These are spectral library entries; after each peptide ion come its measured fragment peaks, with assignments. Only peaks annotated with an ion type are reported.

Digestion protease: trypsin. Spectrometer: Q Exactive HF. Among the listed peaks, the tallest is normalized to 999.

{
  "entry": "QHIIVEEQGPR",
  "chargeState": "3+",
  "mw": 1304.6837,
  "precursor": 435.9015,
  "msms": [[158.0930, 218, "y1-17"], [175.1188, 999, "y1"], [248.1163, 169, "b2-18"], [249.0973, 405, "b2-17"], [255.1448, 198, "y2-17"], [266.1236, 180, "b2"], [272.1711, 178, "y2"], [329.1929, 348, "y3"], [361.1983, 316, "b3-18"], [362.1833, 292, "b3-17"], [379.2095, 329, "b3"], [457.2511, 186, "y4"]]
}
Estimated probability: 99%